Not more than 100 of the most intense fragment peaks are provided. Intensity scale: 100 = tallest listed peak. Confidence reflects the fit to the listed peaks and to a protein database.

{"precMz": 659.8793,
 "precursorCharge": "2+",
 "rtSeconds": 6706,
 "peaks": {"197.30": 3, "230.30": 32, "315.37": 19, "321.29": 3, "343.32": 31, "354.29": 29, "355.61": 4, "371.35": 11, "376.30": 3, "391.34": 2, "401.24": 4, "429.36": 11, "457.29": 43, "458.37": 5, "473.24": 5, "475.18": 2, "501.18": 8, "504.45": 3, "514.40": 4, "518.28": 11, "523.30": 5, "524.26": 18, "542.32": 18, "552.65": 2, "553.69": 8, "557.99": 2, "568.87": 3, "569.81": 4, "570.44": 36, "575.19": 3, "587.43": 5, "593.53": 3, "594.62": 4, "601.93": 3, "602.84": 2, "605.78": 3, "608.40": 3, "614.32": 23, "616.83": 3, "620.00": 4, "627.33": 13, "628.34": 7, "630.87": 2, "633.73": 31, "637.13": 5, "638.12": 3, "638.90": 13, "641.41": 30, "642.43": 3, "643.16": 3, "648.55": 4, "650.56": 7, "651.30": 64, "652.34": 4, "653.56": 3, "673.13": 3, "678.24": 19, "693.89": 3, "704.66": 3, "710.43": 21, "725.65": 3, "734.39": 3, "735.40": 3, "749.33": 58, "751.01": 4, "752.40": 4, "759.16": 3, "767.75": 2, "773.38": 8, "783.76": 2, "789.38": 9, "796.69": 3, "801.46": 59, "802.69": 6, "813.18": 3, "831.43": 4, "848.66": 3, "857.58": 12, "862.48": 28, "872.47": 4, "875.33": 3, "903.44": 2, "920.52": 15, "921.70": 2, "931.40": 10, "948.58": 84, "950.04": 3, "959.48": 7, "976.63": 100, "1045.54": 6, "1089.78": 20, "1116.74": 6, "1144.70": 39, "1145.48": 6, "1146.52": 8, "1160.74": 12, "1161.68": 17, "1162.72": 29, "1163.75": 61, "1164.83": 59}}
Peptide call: (+229.16)-LNIAC(+57.02)FPVR - 99%
Mods: a TMT 6/10/11-plex tag on the N-terminus and carbamidomethylation on C5 | Molecular formula: C57[13C]4H100N15[15N]O14S | Calculated mass: 1317.7430 Da | Precursor error: +0.8 ppm | Explained intensity: 54% | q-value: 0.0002 | Protein: Acetyltransferase (PAPYR_2713, A0ABQ8URC8) | Observed mass: 1317.744 Da
Ions assigned:
  976.63 y(8)
  948.58 b(6)
  651.30 parent-H2O 2+
  801.46 b(5)
  749.33 y(6)
  457.29 b(2)
  1144.70 b(8)
  570.44 b(3)
  343.32 b(1)
  641.41 b(4)
  354.29 y(3)-NH3
  862.48 y(7)
  678.24 y(5)
  315.37 a(1)
  542.32 a(3)
  920.52 a(6)
  429.36 a(2)
  518.28 y(4)
  371.35 y(3)
  959.48 y(8)-NH3
  1045.54 b(7)
  458.37 b(2) 13C
  642.43 b(4) 13C

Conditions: This one is from Paratrimastix pyriformis. The sample: material: cells; tmt channels: differential centrifugation subcellular fractions (LOPIT). Peptides were generated by digestion with trypsin. These are CID spectra acquired on Orbitrap Fusion. Fragments were measured at unit resolution, so match them within 0.5 m/z.